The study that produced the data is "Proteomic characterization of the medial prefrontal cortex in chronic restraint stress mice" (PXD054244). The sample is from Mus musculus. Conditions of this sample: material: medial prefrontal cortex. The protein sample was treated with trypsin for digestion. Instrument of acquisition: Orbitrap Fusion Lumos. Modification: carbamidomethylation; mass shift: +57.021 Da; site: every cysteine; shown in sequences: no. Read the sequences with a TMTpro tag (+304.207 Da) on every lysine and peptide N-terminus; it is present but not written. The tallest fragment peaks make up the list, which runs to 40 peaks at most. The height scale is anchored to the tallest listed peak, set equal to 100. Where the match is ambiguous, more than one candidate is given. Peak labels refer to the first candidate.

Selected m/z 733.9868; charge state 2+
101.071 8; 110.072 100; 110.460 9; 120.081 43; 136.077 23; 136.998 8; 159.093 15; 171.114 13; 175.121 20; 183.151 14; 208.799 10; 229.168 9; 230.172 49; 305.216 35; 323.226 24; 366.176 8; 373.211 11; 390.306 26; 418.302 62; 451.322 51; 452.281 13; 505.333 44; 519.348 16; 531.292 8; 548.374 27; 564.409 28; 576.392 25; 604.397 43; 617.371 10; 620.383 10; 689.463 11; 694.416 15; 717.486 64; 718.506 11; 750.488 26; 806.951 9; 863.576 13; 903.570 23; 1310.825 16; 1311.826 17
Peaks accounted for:
y1 +K: 451.322
y2 +L: 564.409
y3 +W: 750.488
y4 +L: 863.576
b1 +L: 418.302
b2 +S: 505.333
b3 +V: 604.397
b4 +L: 717.486
b5 +W: 903.570
a1: 390.306
immonium W: 159.093
tag ion: 305.216
Best match: LSVLWLK
Certainty: confident, 99%
Modifications: only the fixed ones
Elemental formula: C59[13C]14H121N11[15N]4O15
Error: +5.0 ppm
Share of listed intensity explained: 45%
Backbone bonds with an ion: 6 of 6
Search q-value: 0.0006
Measured neutral mass: 1465.959 Da